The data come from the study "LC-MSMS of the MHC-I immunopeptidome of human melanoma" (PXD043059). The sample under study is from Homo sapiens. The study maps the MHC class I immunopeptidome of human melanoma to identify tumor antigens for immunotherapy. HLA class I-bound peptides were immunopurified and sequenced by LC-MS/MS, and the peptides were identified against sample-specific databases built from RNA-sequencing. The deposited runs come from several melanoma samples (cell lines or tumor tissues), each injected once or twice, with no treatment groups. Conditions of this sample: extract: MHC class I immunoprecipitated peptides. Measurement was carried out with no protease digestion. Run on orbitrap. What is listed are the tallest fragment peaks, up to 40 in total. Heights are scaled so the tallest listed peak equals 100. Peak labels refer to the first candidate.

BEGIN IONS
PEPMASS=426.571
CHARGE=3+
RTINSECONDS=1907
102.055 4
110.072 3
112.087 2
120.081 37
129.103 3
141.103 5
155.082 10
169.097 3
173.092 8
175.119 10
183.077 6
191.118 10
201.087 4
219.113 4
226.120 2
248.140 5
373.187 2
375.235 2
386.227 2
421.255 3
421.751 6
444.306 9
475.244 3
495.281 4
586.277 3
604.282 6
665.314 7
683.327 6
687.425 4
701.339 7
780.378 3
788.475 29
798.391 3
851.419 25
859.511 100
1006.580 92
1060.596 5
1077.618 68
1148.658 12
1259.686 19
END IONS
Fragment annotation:
a1: 102.055
imm. R-NH3: 112.087
imm. F: 120.081
a2: 173.092
y1: 175.119
b2-H2O: 183.077
internal AF-CO: 191.118
b2: 201.087
internal AF: 219.113
y6-NH3++: 386.227
y7-H2O++: 421.255
y7-NH3++: 421.751
y3: 444.306
y8-NH3++: 495.281
y5: 687.425
y6: 788.475
y7: 859.511
y8: 1006.580
y9-NH3: 1060.596
y9: 1077.618
y10: 1148.658
Possible sequences:
  EAAFATKDRLR	99%
Calculated monoisotopic mass: 1276.6888 Da
Explained intensity: 78%
Bond coverage: 8 of 10
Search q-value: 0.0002
Protein's organism: Homo sapiens
Precursor neutral mass: 1276.691 Da
Order not fixed by the main ion series: K7-D8, R9-L10